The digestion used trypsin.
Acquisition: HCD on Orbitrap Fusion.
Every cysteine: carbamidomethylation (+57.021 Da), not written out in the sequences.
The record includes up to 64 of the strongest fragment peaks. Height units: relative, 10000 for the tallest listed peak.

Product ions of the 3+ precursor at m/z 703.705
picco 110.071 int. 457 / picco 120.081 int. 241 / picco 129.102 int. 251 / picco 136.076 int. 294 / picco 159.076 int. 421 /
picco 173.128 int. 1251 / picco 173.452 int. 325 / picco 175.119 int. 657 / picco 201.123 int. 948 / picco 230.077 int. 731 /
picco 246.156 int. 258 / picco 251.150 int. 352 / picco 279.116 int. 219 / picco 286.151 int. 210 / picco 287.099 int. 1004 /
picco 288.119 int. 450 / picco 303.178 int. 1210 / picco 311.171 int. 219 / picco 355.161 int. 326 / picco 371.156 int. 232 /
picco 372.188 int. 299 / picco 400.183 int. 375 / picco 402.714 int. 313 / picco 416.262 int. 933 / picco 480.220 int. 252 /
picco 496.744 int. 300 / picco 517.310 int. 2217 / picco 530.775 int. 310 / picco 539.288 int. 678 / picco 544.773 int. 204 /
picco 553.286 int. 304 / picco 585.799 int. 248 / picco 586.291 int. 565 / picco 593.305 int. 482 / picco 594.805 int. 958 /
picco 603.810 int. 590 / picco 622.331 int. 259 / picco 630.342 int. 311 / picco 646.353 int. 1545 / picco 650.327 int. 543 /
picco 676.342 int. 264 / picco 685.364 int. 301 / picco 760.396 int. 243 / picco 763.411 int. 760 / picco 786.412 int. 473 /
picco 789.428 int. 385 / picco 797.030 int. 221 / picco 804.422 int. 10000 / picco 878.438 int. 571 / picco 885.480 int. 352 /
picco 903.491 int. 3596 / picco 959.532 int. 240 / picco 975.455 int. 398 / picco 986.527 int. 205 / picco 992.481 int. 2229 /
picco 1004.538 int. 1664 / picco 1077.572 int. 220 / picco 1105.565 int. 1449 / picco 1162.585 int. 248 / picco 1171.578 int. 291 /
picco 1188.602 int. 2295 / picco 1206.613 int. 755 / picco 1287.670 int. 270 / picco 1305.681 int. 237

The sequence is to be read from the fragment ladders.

The precursor is at m/z 703.705, its charge is 3+, and its neutral mass is 2108.093 Da.

We read the y series from the C-terminus, starting from water plus a proton (19.018):
y1 175.119: +156.101 = R
y2 246.156: +71.037 = A
y3 303.178: +57.022 = G
y4 416.262: +113.084 = L/I
y5 517.310: +101.048 = T
y6 646.353: +129.043 = E
y8 804.422: +158.069 = a gap that may be A + S, or G + T (this step gives no order)
y9 903.491: +99.069 = V
y10 1004.538: +101.047 = T
Remaining mass between the last y ion and MH+: 1104.56 = a gap (residues unknown)

b ions read from the N-terminal end; the starting point is a proton (1.007):
b2 230.077: +229.070 = a gap that may be D + N (this step gives no order)
b3 287.099: +57.022 = G
b4 400.183: +113.084 = L/I
b6 650.327: +250.144 = a gap that may be H + L/I (this step gives no order)
b7 763.411: +113.084 = L/I
b8 878.438: +115.027 = D
b9 992.481: +114.043 = N
b10 1105.565: +113.084 = L/I
b11 1206.613: +101.048 = T
b12 1305.681: +99.068 = V

These steps get as far as [gap 229.070]GL[gap 250.144]LDNLTV[gap 158.069]ETLGAR, leaving the gaps open. Each L may be isoleucine.

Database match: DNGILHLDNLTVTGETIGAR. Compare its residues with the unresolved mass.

229.070 Da is DN, whose residues add up to 229.070.
250.144 Da is LH, whose residues add up to 250.143.
158.069 Da is TG, whose residues add up to 158.069.
Whole peptide: calculated 2108.086 Da, measured 2108.093.

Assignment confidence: 0.99
Fragment assignments: 804.42 -> y8+ | 903.49 -> y9+ | 1188.60 -> b11-H2O+ | 992.48 -> b9+ | 517.31 -> y5+ | 1004.54 -> y10+ | 646.35 -> y6+ | 1105.57 -> b10+ | 173.13 -> internal TV-CO | 303.18 -> y3+ | 287.10 -> b3+ | 594.81 -> b11-H2O++ | 201.12 -> internal TV | 416.26 -> y4+ | 763.41 -> b7+ | 1206.61 -> b11+ | 230.08 -> b2+ | 175.12 -> y1+ | 603.81 -> b11++ | 878.44 -> b8+ | 650.33 -> b6+ | 786.41 -> y8-H2O+ | 110.07 -> H immonium | 288.12 -> internal TGE | 159.08 -> internal TG | 975.46 -> b9-NH3+ | 400.18 -> b4+ | 251.15 -> internal LH | 885.48 -> y9-H2O+ | 402.71 -> y8++ | 553.29 -> b10++ | 685.36 -> y7-H2O+ | 496.74 -> b9++ | 372.19 -> a4+ | 1287.67 -> b12-H2O+ | 622.33 -> a6+ | 246.16 -> y2+ | 480.22 -> internal HLDN | 1305.68 -> b12+ | 1077.57 -> a10+ | 286.15 -> y3-NH3+ | 986.53 -> y10-H2O+ | 544.77 -> b10-NH3++